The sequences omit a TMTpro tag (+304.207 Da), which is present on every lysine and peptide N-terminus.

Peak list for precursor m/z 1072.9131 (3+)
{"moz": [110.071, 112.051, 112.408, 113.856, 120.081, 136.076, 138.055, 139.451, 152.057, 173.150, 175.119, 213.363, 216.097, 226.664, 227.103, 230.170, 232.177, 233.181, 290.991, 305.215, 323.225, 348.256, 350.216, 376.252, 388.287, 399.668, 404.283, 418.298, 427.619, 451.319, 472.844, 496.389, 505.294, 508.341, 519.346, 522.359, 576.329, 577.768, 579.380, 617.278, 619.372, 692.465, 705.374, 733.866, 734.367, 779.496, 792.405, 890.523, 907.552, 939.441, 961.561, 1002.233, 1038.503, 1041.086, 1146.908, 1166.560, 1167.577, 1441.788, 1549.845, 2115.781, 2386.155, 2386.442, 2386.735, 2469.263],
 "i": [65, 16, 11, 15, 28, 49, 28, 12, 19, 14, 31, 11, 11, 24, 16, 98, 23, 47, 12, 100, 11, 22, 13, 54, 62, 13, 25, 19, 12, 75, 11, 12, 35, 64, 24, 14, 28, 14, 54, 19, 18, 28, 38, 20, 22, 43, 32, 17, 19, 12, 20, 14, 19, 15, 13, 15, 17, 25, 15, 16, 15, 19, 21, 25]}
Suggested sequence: AEAESM(+15.99)YQIKYEELQSLAGK
Confidence: confident, 99%
Runners-up: none
Mods: oxidation on M6; Calculated mass: 3215.7206 Da; Share of listed intensity explained: 43%; Source protein: Keratin, type II cytoskeletal 8 (KRT8, P05787); Residues: 276-295
What each peak is:
- 305.215: cleaved tag
- 451.319: y1
- 508.341: y2
- 579.380: y3
- 376.252: b1
- 136.076: Imm-Y
- 779.496: y5
- 705.374: b4
- 505.294: b2
- 792.405: b5
- 576.329: b3
- 692.465: y4
- 1441.788: y10
- 348.256: a1
- 1038.503: b7-CH4SO
- 907.552: y6
- 890.523: y6-NH3
- 1166.560: b8-CH4SO
- 939.441: b6

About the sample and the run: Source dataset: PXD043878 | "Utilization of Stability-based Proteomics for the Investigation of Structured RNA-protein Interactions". The material is from Homo sapiens. The sample: strain: LNCaP; material: nuclear lysate. The digestion used trypsin. Acquisition details: instrument Orbitrap Exploris 480, fragmentation HCD.